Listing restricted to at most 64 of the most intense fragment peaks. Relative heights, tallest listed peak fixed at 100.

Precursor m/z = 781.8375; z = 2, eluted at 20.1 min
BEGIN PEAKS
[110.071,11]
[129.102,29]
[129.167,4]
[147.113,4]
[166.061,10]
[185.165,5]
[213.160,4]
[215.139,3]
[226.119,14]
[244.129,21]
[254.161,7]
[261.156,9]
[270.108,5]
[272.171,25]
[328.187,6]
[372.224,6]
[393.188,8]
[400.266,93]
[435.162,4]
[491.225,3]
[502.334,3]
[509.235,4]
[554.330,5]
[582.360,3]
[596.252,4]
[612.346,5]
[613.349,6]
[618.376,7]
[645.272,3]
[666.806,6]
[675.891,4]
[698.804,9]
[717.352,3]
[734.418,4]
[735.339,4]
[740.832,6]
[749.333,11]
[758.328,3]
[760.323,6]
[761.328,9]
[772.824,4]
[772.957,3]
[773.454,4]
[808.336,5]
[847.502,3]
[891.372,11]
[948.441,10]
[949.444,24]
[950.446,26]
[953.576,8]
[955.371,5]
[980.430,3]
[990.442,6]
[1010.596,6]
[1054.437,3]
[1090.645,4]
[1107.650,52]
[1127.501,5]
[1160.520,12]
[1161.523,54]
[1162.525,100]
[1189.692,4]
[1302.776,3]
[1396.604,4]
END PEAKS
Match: EIEHVM(+15.99)YHDW(+31.99)R
Est. probability: 40%
Neutral mass: 1561.660 Da
Identified fragments: 110.07 = imm(H), 215.14 = a2, 393.19 = y2, 491.23 = b4-H2O, 509.24 = b4, 596.25 = y8++, 645.27 = y4, 772.82 = precursor-H2O++, 808.34 = y5, 891.37 = y6-CH4SO, 955.37 = y6, 990.44 = y7-CH4SO, 1054.44 = y7, 1127.50 = y8-CH4SO

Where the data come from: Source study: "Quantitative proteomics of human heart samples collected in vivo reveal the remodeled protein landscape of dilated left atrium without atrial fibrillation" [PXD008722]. Species sampled: Homo sapiens. Conditions of this sample: material: right atrium biopsy; clinical group: mitral valve regurgitation; fraction: 8. Digestion protease: trypsin. Spectra from Q Exactive, fragmentation method HCD.